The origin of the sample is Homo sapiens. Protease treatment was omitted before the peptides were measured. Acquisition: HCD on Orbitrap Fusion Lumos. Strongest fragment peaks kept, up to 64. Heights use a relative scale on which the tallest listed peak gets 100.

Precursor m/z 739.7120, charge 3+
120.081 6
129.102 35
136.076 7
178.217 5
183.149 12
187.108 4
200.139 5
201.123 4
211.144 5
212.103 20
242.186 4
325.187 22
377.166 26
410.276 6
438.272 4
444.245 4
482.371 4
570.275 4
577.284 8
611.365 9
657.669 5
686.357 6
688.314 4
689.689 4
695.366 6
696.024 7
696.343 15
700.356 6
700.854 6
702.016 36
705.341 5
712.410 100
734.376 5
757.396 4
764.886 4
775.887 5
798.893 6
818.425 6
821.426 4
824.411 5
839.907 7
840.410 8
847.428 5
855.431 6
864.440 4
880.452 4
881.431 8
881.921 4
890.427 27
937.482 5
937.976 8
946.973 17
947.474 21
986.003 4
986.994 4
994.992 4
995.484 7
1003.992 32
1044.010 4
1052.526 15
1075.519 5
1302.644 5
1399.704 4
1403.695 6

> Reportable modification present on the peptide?
None to report.

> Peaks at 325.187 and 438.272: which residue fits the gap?
The residue mass of leucine or isoleucine (L/I) is 113.084, which matches the gap of 113.085.

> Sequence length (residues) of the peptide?
19 amino acid residues.

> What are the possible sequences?
  LPNLTEEQRNGFIQSLKDD (very strong, 99%)

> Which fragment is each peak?
120.08 imm(F), 183.15 a2+, 201.12 int SL, 211.14 b2+, 212.10 int PN, 242.19 int LK, 325.19 b3+, 377.17 y3+, 410.28 a4+, 438.27 b4+, 444.25 int SLKD, 577.28 y5+, 688.31 y6-NH3+, 700.36 b12++, 700.85 b12++ M+1, 702.02 y18+++, 705.34 y6+, 818.43 y7+, 839.91 y14++, 840.41 y14++ M+1, 855.43 b15-H2O++, 864.44 b15++, 881.43 y15-H2O++, 881.92 y15-NH3++, 890.43 y15++, 937.98 y16-H2O++, 946.97 y16++, 947.47 y8-H2O+, 994.99 y17-H2O++, 995.48 y17-NH3++, 1003.99 y17++, 1044.01 y18-NH3++, 1052.53 y18++, 1399.70 b12+, 1403.70 y12-NH3+